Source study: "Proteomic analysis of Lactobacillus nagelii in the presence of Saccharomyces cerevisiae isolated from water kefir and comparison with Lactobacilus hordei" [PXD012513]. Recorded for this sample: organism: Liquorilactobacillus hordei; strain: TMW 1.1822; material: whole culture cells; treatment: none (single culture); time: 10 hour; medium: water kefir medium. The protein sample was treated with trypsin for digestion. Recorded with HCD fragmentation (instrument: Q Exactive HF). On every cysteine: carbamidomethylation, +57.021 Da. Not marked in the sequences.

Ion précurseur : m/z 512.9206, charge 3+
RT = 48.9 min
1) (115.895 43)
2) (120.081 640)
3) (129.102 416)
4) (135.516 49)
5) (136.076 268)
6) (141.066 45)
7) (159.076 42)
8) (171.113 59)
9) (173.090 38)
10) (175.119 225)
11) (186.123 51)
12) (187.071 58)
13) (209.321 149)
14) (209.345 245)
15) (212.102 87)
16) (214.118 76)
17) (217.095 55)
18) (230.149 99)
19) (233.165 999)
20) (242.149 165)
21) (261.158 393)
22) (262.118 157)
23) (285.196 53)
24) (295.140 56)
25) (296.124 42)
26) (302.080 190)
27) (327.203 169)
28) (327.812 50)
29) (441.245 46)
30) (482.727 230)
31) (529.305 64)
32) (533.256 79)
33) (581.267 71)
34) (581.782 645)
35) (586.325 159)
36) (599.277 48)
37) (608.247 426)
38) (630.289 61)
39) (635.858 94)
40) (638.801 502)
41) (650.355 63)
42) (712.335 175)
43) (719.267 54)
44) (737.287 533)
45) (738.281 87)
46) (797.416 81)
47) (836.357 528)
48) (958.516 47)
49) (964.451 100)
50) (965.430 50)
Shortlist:
- IFNPTKVEGTCDR (0.99)
PTMs: only the fixed ones; Elemental formula: C65H105N19O22S; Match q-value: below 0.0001; Protein: Adenylate kinase (adk, A0A3Q8CTP6); Position in protein: 140-152; Taxon: Liquorilactobacillus hordei; Residues whose order the peaks leave open: G9-D12
Fragment matches: 120.081 = imm. F, 141.066 = GT-H2O internal, 159.076 = GT internal, 175.119 = y1, 187.071 = EG internal, 212.102 = NP internal, 230.149 = TK internal, 233.165 = a2, 261.158 = b2, 262.118 = FN internal, 327.203 = PTK internal, 441.245 = NPTK internal, 482.727 = y8^2+, 533.256 = y9^2+, 581.782 = y10^2+, 608.247 = y5, 630.289 = y11-NH3^2+, 638.801 = y11^2+, 712.335 = y12^2+, 737.287 = y6, 836.357 = y7, 964.451 = y8